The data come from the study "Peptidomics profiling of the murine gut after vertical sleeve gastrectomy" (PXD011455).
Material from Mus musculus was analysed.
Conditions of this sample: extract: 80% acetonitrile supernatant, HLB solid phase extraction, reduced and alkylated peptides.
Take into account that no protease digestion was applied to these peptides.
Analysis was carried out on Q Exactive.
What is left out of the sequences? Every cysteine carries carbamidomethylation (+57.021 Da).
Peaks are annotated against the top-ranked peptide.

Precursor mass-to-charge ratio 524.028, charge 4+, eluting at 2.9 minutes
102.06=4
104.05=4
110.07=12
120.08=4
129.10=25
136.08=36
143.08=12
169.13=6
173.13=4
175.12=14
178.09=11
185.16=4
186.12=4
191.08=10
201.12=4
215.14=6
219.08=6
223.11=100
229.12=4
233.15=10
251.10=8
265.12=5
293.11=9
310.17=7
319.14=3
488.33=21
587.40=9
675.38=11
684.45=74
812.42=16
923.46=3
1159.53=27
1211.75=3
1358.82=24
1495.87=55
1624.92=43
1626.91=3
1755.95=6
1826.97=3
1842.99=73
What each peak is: [(175.12, "y1"), (488.33, "y4"), (587.40, "y5"), (684.45, "y6"), (1211.75, "y10"), (1358.82, "y11"), (1495.87, "y12"), (1624.92, "y13"), (1755.95, "y14"), (1842.99, "y15"), (251.10, "b2"), (223.11, "a2"), (186.12, "int(GK)"), (191.08, "int(SM-CO)"), (219.08, "int(SM)"), (102.06, "Imm-E"), (104.05, "Imm-M"), (110.07, "Imm-H"), (120.08, "Imm-F"), (136.08, "Imm-Y")]
First choice: SYSMEHFRWGKPVGKKR
Confidence in the match: 99%
Calculated mass: 2092.0789 Da; Share of listed intensity explained: 75%; Bonds covered: 10 of 16; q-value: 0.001; From protein: Pro-opiomelanocortin (Pomc, P01193); Position in protein: 124-140; Species: Mus musculus; Precursor neutral mass: 2092.083 Da